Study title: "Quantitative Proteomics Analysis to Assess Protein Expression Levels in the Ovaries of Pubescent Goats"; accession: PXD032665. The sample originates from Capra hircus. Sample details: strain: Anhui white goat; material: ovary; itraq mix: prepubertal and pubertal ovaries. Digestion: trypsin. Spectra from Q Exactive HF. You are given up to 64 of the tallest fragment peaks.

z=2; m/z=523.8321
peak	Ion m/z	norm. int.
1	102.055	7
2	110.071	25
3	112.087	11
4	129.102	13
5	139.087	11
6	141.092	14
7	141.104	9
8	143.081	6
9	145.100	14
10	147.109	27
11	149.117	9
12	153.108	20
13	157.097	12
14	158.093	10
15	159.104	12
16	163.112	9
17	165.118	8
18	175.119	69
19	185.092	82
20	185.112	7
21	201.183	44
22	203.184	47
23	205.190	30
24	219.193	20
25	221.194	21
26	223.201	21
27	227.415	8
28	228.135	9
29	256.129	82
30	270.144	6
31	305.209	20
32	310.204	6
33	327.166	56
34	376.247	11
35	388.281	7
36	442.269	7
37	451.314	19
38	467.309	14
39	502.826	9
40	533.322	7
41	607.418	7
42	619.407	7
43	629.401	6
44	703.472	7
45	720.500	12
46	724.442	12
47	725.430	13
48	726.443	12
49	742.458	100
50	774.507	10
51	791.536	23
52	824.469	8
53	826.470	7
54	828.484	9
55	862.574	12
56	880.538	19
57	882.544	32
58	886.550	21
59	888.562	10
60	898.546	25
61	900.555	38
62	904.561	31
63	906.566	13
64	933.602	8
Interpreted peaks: 175.119 y1; 607.418 y2; 720.500 y3; 791.536 y4; 862.574 y5; 933.602 y6; 467.309 y6(2+); 185.092 b2; 256.129 b3; 327.166 b4; 158.093 y1-17; 703.472 y3-17; 774.507 y4-17; 157.097 a2; 228.135 a3; 112.087 R-17 immonium
Candidate: [Acetyl]-AAAALK[iTRAQ8plex]R (99%)
Elemental formula: C39[13C]7H83N14[15N]O12
Error: -5.2 ppm
Cleavages seen: 6 of 6
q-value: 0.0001
Order not shown by the fragments: none